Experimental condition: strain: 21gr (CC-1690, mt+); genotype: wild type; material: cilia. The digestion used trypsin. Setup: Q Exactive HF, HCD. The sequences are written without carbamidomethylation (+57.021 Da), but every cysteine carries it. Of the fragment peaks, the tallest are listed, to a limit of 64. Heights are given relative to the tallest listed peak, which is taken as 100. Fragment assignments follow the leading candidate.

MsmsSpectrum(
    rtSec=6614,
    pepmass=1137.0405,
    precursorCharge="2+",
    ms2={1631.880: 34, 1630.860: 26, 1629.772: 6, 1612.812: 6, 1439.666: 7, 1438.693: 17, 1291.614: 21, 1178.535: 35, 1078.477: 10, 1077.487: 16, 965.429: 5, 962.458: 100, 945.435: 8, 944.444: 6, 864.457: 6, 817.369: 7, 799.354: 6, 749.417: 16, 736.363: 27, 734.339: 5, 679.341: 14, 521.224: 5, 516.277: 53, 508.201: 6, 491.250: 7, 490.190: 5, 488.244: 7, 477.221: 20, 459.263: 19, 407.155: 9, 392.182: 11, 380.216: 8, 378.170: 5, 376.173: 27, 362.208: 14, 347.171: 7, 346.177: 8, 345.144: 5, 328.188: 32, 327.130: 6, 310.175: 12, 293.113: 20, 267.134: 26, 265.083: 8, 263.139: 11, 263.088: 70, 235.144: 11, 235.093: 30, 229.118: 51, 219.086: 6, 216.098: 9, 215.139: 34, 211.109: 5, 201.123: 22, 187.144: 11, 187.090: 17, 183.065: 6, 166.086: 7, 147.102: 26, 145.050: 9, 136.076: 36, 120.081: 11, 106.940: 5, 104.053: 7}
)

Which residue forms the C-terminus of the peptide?
It is lysine (K).

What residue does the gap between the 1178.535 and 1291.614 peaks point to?
The gap equals 113.079 and corresponds to leucine or isoleucine (L/I), which has a residue mass of 113.084.

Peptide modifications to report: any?
No.

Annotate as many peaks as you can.
y3 +NTK = 362.21 | y4 +P = 459.26 | y5 +G = 516.28 | y6 +Y = 679.34 | y7 +G = 736.36 | y9 +PE = 962.46 | y10 +D = 1077.49 | y11 +T = 1178.54 | y12 +I = 1291.61 | y13 +F = 1438.69 | b2 +EV = 229.12 | b3 +V = 328.19 | b4 +Y = 491.25 | b6 +EN = 734.34 | y9-H2O = 944.44 | y9-NH3 = 945.44 | b2-H2O = 211.11 | b3-H2O = 310.18 | b7-H2O = 817.37 | b8-NH3 = 965.43 | a2 = 201.12 | int IT-CO = 187.14 | int IT = 215.14 | int NT = 216.10 | int VY-CO = 235.14 | int VY = 263.14 | int YE = 293.11 | int ENT-H2O = 327.13 | int ENT = 345.14 | int VYE = 392.18 | int YEN = 407.16 | int YENT = 508.20 | imm F = 120.08 | imm Y = 136.08

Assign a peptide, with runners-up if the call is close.
EVVYENTFITDPEGYGPNTK, 0.99

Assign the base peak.
The signal at m/z 962.458 corresponds to y9, namely the last 9 residues (PEGYGPNTK), charge 1+.

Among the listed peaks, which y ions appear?
y3, y4, y5, y6, y7, y9, y10, y11, y12 and y13.

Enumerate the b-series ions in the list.
b2, b3, b4 and b6.